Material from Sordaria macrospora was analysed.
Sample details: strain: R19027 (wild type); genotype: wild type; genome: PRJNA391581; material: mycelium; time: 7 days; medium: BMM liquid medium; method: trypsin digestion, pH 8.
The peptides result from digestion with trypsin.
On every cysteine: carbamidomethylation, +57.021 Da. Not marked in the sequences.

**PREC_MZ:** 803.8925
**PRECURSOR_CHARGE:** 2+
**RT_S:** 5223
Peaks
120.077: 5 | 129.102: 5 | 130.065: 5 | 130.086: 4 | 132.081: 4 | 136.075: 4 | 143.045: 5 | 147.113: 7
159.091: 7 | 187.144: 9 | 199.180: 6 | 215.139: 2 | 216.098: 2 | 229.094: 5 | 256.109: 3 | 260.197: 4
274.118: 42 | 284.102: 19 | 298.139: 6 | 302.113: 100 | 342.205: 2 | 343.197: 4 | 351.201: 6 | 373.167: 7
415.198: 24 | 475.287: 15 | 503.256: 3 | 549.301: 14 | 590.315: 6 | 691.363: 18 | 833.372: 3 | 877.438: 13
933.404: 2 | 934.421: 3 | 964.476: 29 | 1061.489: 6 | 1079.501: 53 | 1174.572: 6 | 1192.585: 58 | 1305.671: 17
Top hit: DWILDSWTDSQLK
Confidence in the match: confident, 99%
Lower-ranked matches: nothing close
Mods: none | Chemical formula: C73H107N17O24 | Precursor mass error: +1.8 ppm | Matched intensity: 82% | Bonds covered: 10 of 12 | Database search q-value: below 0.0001 | Organism: Sordaria macrospora | Precursor neutral mass: 1605.770 Da
Matched peaks: y1-H2O 129.102, y1-NH3 130.086, y1 147.113, imm(W) 159.091, internal SQ 216.098, y2 260.197, a2 274.118, b2-H2O 284.102, b2 302.113, internal ILD 342.205, b3 415.198, y4 475.287, y5 590.315, y6 691.363, y7 877.438, y8 964.476, y9-H2O 1061.489, y9 1079.501, y10-H2O 1174.572, y10 1192.585, y11 1305.671